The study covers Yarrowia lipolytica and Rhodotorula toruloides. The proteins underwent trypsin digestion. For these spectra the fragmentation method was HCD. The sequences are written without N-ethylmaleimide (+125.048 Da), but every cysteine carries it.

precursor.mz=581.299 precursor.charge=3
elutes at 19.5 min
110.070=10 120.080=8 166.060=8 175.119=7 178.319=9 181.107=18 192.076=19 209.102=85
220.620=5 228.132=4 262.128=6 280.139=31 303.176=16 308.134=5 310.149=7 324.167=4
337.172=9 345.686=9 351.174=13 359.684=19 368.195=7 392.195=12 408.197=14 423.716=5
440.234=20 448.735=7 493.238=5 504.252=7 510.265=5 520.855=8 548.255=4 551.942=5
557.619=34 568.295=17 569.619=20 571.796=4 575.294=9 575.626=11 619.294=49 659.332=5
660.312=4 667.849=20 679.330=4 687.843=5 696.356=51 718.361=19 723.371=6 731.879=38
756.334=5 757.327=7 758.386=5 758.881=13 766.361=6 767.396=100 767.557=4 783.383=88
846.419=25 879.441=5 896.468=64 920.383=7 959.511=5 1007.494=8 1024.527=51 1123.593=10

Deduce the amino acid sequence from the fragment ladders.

The precursor at m/z 581.299 with charge 3+ has a neutral mass of 1740.875 Da.

With water plus a proton (19.018) as the starting point, the y ladder from the C-terminus reads:
y1 175.119: +156.101 = R
y2 303.176: +128.057 = Q
y3 440.234: +137.058 = H
y4 568.295: +128.061 = Q
y5 696.356: +128.061 = Q
y6 783.383: +87.027 = S
y7 896.468: +113.085 = L/I
y8 1024.527: +128.059 = Q
y9 1123.593: +99.066 = V
Interval from the last y ion to the full peptide (MH+): 618.29 = an unresolved gap

From a start of one proton (1.007), the b ions read from the N-terminal end:
b2 209.102: +208.095 = maybe A + H; order not shown
b3 280.139: +71.037 = A
b4 351.174: +71.035 = A
b5 408.197: +57.023 = G
b7 619.294: +211.097 = maybe N + P; order not shown
b8 718.361: +99.067 = V
b9 846.419: +128.058 = Q
b10 959.511: +113.092 = L/I

Combined: [gap 208.095]AAG[gap 211.097]VQLSQQHQR. These steps give only the mass of each gap. Each L may be isoleucine.

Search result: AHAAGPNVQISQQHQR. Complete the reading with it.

208.095 = AH (calculated 208.096)
211.097 = PN (calculated 211.096)
The peptide's calculated mass is 1740.877 Da.

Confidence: almost certain
Interpreted peaks: 110.070 -> H immonium; 175.119 -> y(1)+; 181.107 -> a(2)+; 209.102 -> b(2)+; 220.620 -> y(3)++; 228.132 -> VQ internal; 262.128 -> b(3)-H2O+; 280.139 -> b(3)+; 303.176 -> y(2)+; 310.149 -> b(7)++; 351.174 -> b(4)+; 359.684 -> b(8)++; 392.195 -> y(6)++; 408.197 -> b(5)+; 423.716 -> b(9)++; 440.234 -> y(3)+; 448.735 -> y(7)++; 504.252 -> y(8)-NH3++; 557.619 -> y(15)+++; 568.295 -> y(4)+; 575.294 -> parent-H2O+++; 575.626 -> parent-NH3+++; 619.294 -> b(7)+; 659.332 -> y(11)-NH3++; 667.849 -> y(11)++; 679.330 -> y(5)-NH3+; 687.843 -> y(12)-NH3++; 696.356 -> y(5)+; 718.361 -> b(8)+; 723.371 -> y(13)-NH3++; 731.879 -> y(13)++; 758.386 -> y(14)-H2O++; 758.881 -> y(14)-NH3++; 766.361 -> y(6)-NH3+; 767.396 -> y(14)++; 783.383 -> y(6)+; 846.419 -> b(9)+; 879.441 -> y(7)-NH3+; 896.468 -> y(7)+; 959.511 -> b(10)+; 1007.494 -> y(8)-NH3+; 1024.527 -> y(8)+; 1123.593 -> y(9)+